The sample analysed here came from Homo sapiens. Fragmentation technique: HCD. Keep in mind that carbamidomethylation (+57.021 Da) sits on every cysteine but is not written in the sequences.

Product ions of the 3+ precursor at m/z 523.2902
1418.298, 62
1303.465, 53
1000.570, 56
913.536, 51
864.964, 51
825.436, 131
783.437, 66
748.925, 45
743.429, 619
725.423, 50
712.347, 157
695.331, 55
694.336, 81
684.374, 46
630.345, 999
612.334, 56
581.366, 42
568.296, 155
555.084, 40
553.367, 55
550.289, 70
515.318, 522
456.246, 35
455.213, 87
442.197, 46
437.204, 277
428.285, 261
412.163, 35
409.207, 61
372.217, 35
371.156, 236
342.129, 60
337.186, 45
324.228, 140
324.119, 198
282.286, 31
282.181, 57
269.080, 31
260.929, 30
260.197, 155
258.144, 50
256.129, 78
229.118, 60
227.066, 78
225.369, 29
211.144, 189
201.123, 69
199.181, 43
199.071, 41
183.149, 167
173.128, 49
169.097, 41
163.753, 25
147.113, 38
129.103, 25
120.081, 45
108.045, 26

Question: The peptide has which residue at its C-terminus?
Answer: K, that is, lysine.

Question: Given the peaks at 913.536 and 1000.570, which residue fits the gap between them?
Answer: gap=87.034; residue=serine (S); residue mass=87.032

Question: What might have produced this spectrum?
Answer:
1. EDPLLSGLLDSPALK 0.99

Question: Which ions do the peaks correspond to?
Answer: {"147.113": "y1", "260.197": "y2", "428.285": "y4", "515.318": "y5", "630.345": "y6", "743.429": "y7", "372.217": "y7 2+", "913.536": "y9", "1000.570": "y10", "342.129": "b3", "455.213": "b4", "568.296": "b5", "712.347": "b7", "825.436": "b8", "129.103": "y1-H2O", "612.334": "y6-H2O", "725.423": "y7-H2O", "227.066": "b2-H2O", "324.119": "b3-H2O", "437.204": "b4-H2O", "550.289": "b5-H2O", "694.336": "b7-H2O", "169.097": "PA internal", "173.128": "LS-CO internal", "183.149": "PL-CO internal", "201.123": "LS internal", "211.144": "PL internal", "229.118": "LD internal", "256.129": "SPA internal", "258.144": "LSG internal", "282.181": "PAL internal", "324.228": "PLL internal", "371.156": "DSPA internal", "581.366": "PLLSGL internal"}